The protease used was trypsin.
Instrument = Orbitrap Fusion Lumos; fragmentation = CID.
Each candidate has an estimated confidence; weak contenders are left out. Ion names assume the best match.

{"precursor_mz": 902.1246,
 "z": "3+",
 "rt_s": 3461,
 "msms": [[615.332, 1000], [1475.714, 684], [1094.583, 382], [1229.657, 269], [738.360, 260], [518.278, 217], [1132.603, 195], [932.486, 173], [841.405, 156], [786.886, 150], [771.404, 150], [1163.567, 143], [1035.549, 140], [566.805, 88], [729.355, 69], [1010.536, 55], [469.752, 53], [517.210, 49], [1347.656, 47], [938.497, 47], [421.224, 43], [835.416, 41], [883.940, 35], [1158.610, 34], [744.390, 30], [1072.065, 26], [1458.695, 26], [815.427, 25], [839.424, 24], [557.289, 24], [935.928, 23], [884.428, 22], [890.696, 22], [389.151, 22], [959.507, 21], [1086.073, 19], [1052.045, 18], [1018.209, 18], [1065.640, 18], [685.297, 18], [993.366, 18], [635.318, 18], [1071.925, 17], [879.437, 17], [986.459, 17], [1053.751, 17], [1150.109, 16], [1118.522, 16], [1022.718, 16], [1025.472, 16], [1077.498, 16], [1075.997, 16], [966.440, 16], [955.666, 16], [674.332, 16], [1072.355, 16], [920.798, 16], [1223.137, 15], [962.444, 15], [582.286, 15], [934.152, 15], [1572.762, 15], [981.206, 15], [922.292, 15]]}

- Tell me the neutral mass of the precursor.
  2703.352 Da [(m/z − 1.00728) × 3].

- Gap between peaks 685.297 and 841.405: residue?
  The observed gap, 156.108, agrees with the residue mass of arginine (R), 156.101.

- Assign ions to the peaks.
  744.390 y6, 421.224 y7^2, 938.497 y8, 469.752 y8^2, 1035.549 y9, 518.278 y9^2, 1132.603 y10, 566.805 y10^2, 1229.657 y11, 615.332 y11^2, 771.404 y14^2, 932.486 y17^2, 1010.536 y18^2, 1094.583 y20^2, 1158.610 y21^2, 815.427 y22^3, 389.151 b3, 517.210 b4, 685.297 b6, 841.405 b7, 1163.567 b10, 582.286 b10^2, 1347.656 b12, 674.332 b12^2, 1475.714 b13, 738.360 b13^2, 1572.762 b14, 786.886 b14^2, 835.416 b15^2, 883.940 b16^2, 1086.073 y20-NH3^2, 1150.109 y21-NH3^2, 1458.695 b13-NH3, 729.355 b13-H2O^2, 635.318 internal-PPQPSQ

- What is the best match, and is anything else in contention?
  - MEQQPARPPQPSQPPPPPPPMPFR (confident)